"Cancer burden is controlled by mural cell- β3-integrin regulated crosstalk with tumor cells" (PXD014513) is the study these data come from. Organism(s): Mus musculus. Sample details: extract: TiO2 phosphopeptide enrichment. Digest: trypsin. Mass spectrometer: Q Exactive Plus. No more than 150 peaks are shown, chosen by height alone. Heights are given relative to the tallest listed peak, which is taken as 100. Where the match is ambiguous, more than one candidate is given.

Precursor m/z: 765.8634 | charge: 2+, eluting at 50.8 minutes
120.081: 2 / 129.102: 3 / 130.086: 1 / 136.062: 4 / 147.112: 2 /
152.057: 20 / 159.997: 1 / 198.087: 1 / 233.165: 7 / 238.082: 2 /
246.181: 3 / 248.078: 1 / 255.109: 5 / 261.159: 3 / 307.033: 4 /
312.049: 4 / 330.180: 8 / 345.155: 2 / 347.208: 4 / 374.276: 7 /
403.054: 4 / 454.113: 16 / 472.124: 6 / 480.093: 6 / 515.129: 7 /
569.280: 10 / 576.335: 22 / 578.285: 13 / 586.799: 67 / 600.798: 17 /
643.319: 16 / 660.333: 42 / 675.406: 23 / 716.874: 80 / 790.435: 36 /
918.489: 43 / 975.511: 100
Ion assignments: {"147.11": "y(1)+ +K", "246.18": "y(2)+ +V", "374.28": "y(3)+ +K", "576.34": "y(5)+ +SD", "675.41": "y(6)+ +V", "790.44": "y(7)+ +D", "918.49": "y(8)+ +Q", "975.51": "y(9)+ +G", "261.16": "b(2)+ +LF", "129.10": "y(1)-H2O+", "130.09": "y(1)-NH3+", "586.80": "y(11)-H3PO4++", "660.33": "y(12)-H3PO4++", "330.18": "b(3)-H3PO4+", "643.32": "b(6)-H3PO4+", "233.17": "a(2)+", "716.87": "prec-H3PO4++", "120.08": "imm. F"}
Proposed sequence: LFS(ph)QGQDVSDKVK
Probability correct: 99%
Modified residues: phosphorylation on S3
Share of listed intensity explained: 79%
Bond coverage: 9 of 12
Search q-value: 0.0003
Protein: Afadin (Afdn, Q9QZQ1)
Residues: 1793-1805